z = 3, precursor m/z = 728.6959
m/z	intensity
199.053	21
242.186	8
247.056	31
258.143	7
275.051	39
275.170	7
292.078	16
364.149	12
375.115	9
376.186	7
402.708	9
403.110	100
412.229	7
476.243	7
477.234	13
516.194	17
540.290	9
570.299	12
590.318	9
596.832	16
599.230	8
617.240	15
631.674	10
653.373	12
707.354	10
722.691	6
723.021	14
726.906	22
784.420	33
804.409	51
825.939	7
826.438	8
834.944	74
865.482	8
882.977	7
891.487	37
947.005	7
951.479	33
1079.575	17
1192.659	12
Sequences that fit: {"C[+39.9949]MQLTDFILKFPHSAHQK": "likely, 75%"}
Identified fragments: 275.170 = y2; 412.229 = y3; 570.299 = y5; 707.354 = y6; 804.409 = y7; 402.708 = y7++; 951.479 = y8; 476.243 = y8++; 1079.575 = y9; 540.290 = y9++; 1192.659 = y10; 596.832 = y10++; 653.373 = y11++; 726.906 = y12++; 784.420 = y13++; 834.944 = y14++; 891.487 = y15++; 275.051 = b2; 403.110 = b3; 516.194 = b4; 617.240 = b5; 258.143 = y2-NH3; 825.939 = y14-H2O++; 826.438 = y14-NH3++; 882.977 = y15-NH3++; 947.005 = y16-NH3++; 599.230 = b5-H2O; 247.056 = a2; 375.115 = a3; 722.691 = p-H2O+++; 723.021 = p-NH3+++; 242.186 = internal LK; 364.149 = internal TDF; 376.186 = internal DFI; 477.234 = internal LTDF

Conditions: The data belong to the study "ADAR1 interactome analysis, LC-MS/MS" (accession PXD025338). The sample material stems from Homo sapiens. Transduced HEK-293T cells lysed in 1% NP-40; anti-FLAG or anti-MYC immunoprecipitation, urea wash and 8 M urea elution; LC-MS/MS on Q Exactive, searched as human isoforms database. Recorded for this sample: strain: HEK-293T; material: cells. The protease here was trypsin. MS/MS on Q Exactive, fragmentation by HCD.